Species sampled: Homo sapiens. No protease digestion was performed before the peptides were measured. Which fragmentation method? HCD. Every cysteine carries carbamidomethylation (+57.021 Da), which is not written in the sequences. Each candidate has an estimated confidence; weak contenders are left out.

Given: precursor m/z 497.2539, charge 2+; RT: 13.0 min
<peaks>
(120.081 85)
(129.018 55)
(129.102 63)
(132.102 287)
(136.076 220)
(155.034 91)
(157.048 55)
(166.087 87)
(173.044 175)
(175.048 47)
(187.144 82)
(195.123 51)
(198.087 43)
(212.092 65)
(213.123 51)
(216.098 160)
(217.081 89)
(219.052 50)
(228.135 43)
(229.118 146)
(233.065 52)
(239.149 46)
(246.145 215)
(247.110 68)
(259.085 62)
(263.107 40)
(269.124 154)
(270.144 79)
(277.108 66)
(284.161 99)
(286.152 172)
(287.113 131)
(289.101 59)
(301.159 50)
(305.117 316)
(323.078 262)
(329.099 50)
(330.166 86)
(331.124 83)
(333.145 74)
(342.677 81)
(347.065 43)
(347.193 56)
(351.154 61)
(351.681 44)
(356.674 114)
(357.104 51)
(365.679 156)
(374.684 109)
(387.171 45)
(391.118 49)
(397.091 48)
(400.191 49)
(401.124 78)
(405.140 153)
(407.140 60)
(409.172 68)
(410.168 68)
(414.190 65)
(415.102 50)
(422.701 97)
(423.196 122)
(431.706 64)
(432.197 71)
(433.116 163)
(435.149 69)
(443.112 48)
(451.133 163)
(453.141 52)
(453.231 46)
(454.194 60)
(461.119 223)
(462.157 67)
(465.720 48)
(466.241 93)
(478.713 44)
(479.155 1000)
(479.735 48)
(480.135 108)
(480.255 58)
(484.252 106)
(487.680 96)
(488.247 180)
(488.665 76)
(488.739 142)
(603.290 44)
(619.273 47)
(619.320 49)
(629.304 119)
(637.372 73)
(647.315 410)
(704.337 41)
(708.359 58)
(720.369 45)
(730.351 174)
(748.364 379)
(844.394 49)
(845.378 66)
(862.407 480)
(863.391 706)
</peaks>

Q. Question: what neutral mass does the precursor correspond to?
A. Mass (neutral) 992.493 Da, computed as (m/z − 1.00728) × 2.

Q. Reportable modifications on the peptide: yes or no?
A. None.

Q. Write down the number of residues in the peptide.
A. It has 8 residues.

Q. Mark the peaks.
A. y1 = 132.102; Y immonium = 136.076; y2-H2O = 228.135; y2-NH3 = 229.118; y2 = 246.145; b2-NH3 = 269.124; b2 = 286.152; y3-NH3 = 330.166; y3 = 347.193; b6-H2O^2 = 365.679; b6^2 = 374.684; b7-H2O^2 = 422.701; b7-NH3^2 = 423.196; b7^2 = 431.706; b4-H2O = 466.241; b4 = 484.252; p-H2O^2 = 488.247; p-NH3^2 = 488.739; a5 = 619.320; b5-H2O = 629.304; b5 = 647.315; y6 = 708.359; a6 = 720.369; b6-H2O = 730.351; b6 = 748.364; b7-H2O = 844.394; b7-NH3 = 845.378; b7 = 862.407

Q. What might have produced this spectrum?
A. ERPTYTNL - confident

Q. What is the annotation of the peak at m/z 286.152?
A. m/z 286.152 is due to b2, that is, the first 2 residues (ER), charge 1+.

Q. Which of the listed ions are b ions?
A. b2, b4, b5, b6 and b7.

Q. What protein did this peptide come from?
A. Tubulin alpha-1A chain (TUBA1A, Q71U36), residues 220 to 227 (other genes whose proteins hold it: 7).

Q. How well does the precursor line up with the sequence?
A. Calculation gives m/z 497.2536, hence an error of +0.5 ppm.